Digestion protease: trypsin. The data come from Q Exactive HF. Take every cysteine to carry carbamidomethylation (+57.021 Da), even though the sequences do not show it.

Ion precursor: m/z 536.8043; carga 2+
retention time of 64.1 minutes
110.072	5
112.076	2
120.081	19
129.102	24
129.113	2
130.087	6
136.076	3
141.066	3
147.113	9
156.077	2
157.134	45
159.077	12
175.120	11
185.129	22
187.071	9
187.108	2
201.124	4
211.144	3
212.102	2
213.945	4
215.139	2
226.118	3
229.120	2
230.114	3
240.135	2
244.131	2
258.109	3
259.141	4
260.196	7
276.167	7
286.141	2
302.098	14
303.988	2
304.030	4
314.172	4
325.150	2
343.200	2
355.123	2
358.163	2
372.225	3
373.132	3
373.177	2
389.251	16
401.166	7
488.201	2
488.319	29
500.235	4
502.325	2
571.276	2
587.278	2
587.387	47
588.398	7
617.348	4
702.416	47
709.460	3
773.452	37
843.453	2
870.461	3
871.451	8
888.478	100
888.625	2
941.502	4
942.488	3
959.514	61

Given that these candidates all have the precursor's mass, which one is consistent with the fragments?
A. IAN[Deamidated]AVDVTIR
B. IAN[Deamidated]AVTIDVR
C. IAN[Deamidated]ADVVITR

Option: C; peptide: IAN[Deamidated]ADVVITR. Match counts for b and y ions: 8 for A, 6 for B and 10 for C.

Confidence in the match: 0.99
Peak assignments: {"immonium R": 129.113, "a2": 157.134, "AN[Deamidated]-28 internal": 159.077, "y1": 175.120, "b2": 185.129, "AN[Deamidated] internal": 187.071, "IT internal": 215.139, "AN[Deamidated]A internal": 258.109, "y2-17": 259.141, "y2": 276.167, "ADV internal": 286.141, "N[Deamidated]AD internal": 302.098, "DVV internal": 314.172, "y6-17^2": 343.200, "y3-17": 372.225, "y3": 389.251, "N[Deamidated]ADV internal": 401.166, "y4": 488.319, "y5": 587.387, "y6": 702.416, "y7": 773.452, "y8-18": 870.461, "y8-17": 871.451, "y8": 888.478, "y9-18": 941.502, "y9-17": 942.488, "y9": 959.514}